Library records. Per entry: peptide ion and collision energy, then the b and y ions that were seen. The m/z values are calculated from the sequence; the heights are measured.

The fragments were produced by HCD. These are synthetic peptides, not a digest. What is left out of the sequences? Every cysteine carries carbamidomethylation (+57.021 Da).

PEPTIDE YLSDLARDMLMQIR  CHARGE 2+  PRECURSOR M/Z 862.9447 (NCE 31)
1550.77 / 7 <b13>; 1437.69 / 9 <b12>;
1309.63 / 11 <b11>; 1178.59 / 9 <b10>;
1065.50 / 3 <b9>; 934.46 / 23 <b8>;
906.45 / 9 <y7>; 819.44 / 3 <b7>;
791.43 / 27 <y6>; 724.87 / 3 <y12++>;
681.36 / 3 <y11++>; 623.84 / 100 <y10++>;
589.80 / 2 <b10++>; 479.21 / 4 <b4>;
416.26 / 3 <y3>; 288.20 / 3 <y2>;
277.15 / 10 <b2>; 175.12 / 37 <y1>

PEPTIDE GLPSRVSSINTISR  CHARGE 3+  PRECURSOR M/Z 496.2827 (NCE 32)
1011.56 / 1 <b10>; 976.54 / 1 <y9>;
897.52 / 1 <b9>; 877.47 / 2 <y8>;
790.44 / 1 <y7>; 784.43 / 2 <b8>;
703.41 / 1 <y6>; 697.40 / 1 <b7>;
658.87 / 100 <y12++>; 613.35 / 1 <b12++>;
610.34 / 8 <y11++>; 590.33 / 17 <y5>;
566.83 / 1 <y10++>; 476.28 / 10 <y4>;
439.24 / 1 <y8++>; 375.24 / 6 <y3>;
355.20 / 1 <b4>; 295.67 / 1 <y5++>;
262.15 / 5 <y2>; 238.65 / 1 <y4++>;
175.12 / 6 <y1>; 171.11 / 7 <b2>

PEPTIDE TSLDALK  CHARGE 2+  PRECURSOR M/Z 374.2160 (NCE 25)
646.38 / 85 <y6>; 601.32 / 1 <b6>;
559.34 / 100 <y5>; 488.24 / 1 <b5>;
446.26 / 36 <y4>; 417.20 / 1 <b4>;
331.23 / 16 <y3>; 323.69 / 4 <y6++>;
280.18 / 3 <y5++>; 260.20 / 9 <y2>;
189.09 / 36 <b2>; 147.11 / 14 <y1>

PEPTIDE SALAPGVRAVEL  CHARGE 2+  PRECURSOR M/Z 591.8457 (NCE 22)
1051.59 / 2 <b11>; 1024.61 / 3 <y10>;
922.55 / 8 <b10>; 911.53 / 14 <y9>;
840.49 / 100 <y8>; 823.48 / 1 <b9>;
752.44 / 1 <b8>; 743.44 / 3 <y7>;
686.42 / 1 <y6>; 596.34 / 1 <b7>;
587.35 / 3 <y5>; 548.33 / 1 <y11++>;
526.30 / 7 <b11++>; 512.81 / 8 <y10++>;
497.27 / 1 <b6>; 461.78 / 1 <b10++>;
456.27 / 13 <y9++>; 440.25 / 1 <b5>;
431.25 / 1 <y4>; 420.75 / 40 <y8++>;
412.24 / 1 <b9++>; 360.21 / 1 <y3>;
343.20 / 54 <b4>; 272.16 / 50 <b3>;
261.14 / 4 <y2>; 159.08 / 5 <b2>;
132.10 / 2 <y1>

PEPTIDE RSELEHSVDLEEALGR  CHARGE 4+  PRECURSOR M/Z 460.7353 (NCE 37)
1053.50 / 5 <b9>; 938.47 / 1 <b8>;
839.40 / 2 <b7>; 752.37 / 7 <b6>;
712.84 / 1 <b12++>; 674.35 / 2 <y6>;
648.31 / 4 <b11++>; 615.31 / 27 <b5>;
583.79 / 5 <b10++>; 545.30 / 21 <y5>;
527.25 / 100 <b9++>; 486.27 / 4 <b4>;
469.74 / 4 <b8++>; 420.20 / 31 <b7++>;
416.26 / 26 <y4>; 376.69 / 29 <b6++>;
373.18 / 4 <b3>; 345.22 / 25 <y3>;
244.14 / 1 <b2>; 232.14 / 26 <y2>;
208.63 / 1 <y4++>; 175.12 / 9 <y1>;
173.12 / 1 <y3++>